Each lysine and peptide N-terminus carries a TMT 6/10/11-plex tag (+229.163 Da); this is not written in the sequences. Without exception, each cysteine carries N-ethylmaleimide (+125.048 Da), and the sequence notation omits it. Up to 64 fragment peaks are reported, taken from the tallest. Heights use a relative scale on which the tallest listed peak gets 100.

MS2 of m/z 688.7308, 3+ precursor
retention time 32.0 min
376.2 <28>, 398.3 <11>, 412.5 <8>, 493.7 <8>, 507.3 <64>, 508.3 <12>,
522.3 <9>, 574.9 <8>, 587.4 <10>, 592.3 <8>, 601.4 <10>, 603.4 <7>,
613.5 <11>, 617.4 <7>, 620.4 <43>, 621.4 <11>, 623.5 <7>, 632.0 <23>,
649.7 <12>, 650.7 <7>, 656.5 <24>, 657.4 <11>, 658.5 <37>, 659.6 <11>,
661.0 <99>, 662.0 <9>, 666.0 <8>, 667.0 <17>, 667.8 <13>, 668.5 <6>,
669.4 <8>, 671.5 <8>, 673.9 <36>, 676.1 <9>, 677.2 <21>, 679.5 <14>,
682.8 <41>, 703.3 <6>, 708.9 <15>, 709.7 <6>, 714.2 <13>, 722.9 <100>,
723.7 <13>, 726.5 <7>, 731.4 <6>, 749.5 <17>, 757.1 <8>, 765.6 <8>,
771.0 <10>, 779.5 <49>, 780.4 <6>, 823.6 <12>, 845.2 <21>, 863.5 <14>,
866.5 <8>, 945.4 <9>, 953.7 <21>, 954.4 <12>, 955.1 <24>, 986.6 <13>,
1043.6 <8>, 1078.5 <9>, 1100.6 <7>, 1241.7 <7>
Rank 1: RVQPIYGGTNEIMK (confidence 0.99)
Modified residues: only the fixed ones; Monoisotopic mass: 2063.1603 Da; Error: +5.0 ppm; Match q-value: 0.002; Cleavage: one end was not made by the enzyme
Ions assigned:
mz,ion
376.2,y1
412.5,b5²⁺
507.3,y2
508.3,y2 M+1
522.3,b7²⁺
601.4,b9²⁺
603.4,y3-NH3
613.5,b3
620.4,y3
658.5,b10²⁺
682.8,precursor-H2O³⁺
722.9,b11²⁺
726.5,y11²⁺
731.4,y4-H2O
749.5,y4
779.5,b12²⁺
823.6,b5
845.2,b13²⁺
863.5,y5
986.6,b6
1043.6,b7
1078.5,y8
1100.6,b8
1241.7,y9

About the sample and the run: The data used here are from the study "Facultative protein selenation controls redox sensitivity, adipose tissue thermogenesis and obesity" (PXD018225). Biological source: Mus musculus. Digest: trypsin. The instrument in this experiment was LTQ Orbitrap Velos; ions were fragmented by CID. Fragment masses are of low resolution, good to about 0.5 m/z.